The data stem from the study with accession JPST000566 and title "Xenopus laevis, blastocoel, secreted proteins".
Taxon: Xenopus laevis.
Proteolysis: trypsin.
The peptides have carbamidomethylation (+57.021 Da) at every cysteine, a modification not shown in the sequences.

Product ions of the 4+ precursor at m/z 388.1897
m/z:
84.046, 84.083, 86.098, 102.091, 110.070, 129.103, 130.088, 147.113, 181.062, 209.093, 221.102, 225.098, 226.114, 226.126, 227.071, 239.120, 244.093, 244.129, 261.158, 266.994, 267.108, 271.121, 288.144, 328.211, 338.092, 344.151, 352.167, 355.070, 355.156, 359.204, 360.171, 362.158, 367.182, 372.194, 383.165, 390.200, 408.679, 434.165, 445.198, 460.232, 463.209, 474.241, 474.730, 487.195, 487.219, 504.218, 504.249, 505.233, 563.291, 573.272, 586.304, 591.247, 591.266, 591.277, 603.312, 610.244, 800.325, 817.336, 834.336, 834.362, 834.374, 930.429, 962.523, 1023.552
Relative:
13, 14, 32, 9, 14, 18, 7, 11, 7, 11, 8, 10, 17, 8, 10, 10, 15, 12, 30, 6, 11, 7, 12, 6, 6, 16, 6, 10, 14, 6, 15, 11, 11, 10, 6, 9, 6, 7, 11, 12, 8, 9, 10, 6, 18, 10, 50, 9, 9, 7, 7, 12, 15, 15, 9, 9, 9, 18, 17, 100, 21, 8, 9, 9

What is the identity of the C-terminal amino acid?
Lysine, symbol K.

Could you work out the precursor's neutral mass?
Neutral mass = 4 × (m/z − 1.00728) = 1548.730 Da.

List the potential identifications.
SHHTQQDLVNENK [0.99]

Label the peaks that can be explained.
immonium E-H2O at 84.046 | immonium K-NH3 at 84.083 | immonium L/I at 86.098 | immonium H at 110.070 | y1-H2O at 129.103 | y1-NH3 at 130.088 | y1 at 147.113 | HT-H2O internal at 221.102 | b2 at 225.098 | HT internal at 239.120 | QD internal at 244.093 | y2-NH3 at 244.129 | y2 at 261.158 | b3-H2O at 344.151 | b6²⁺ at 360.171 | b3 at 362.158 | y3-H2O at 372.194 | y3 at 390.200 | b7-H2O²⁺ at 408.679 | b4-H2O at 445.198 | b4 at 463.209 | y4-NH3 at 487.219 | y4 at 504.249 | b5 at 591.266 | y5 at 603.312 | b7-NH3 at 817.336 | b7 at 834.362 | b8-NH3 at 930.429

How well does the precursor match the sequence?
Theory gives m/z 388.1893; the error is then +1.0 ppm.

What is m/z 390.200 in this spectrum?
m/z 390.200 corresponds to y3, i.e. the last 3 residues (ENK), charge 1+.